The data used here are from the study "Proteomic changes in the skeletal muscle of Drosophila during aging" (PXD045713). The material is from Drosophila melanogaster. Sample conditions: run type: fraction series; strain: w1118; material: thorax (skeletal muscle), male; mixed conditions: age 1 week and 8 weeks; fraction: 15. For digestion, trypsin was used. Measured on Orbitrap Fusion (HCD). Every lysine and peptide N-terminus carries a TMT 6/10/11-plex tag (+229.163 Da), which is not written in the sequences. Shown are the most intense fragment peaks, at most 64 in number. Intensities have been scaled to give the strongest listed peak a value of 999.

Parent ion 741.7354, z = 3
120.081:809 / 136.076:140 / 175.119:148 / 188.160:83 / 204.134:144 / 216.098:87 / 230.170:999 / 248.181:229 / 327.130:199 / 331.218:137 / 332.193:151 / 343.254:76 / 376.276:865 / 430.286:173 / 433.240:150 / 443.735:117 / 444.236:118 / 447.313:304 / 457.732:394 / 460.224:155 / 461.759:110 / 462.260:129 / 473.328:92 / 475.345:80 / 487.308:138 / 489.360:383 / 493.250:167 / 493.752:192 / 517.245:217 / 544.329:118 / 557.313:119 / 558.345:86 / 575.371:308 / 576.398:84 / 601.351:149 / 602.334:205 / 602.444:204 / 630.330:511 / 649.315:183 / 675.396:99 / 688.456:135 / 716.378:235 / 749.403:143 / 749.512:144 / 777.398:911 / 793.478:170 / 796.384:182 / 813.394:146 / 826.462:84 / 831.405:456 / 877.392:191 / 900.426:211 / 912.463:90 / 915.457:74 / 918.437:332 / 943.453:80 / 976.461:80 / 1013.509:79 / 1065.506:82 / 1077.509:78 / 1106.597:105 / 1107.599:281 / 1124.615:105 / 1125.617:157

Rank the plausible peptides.
* M[+15.9949]QEENVTPNDAFLLK - probable, 90%

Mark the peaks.
- Imm-F, 120.081
- tag ion, 230.170
- int(PND), 327.130
- y1, 376.276
- y2, 489.360
- y3, 602.444
- y4, 749.512
- b5-CH4SO, 813.394
- b5, 877.392
- b6-CH4SO, 912.463
- b6, 976.461
- b7-CH4SO, 1013.509
- b7, 1077.509

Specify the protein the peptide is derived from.
Leucine-rich PPR motif-containing protein, mitochondrial (bsf, Q9VJ86), residues 984 to 998.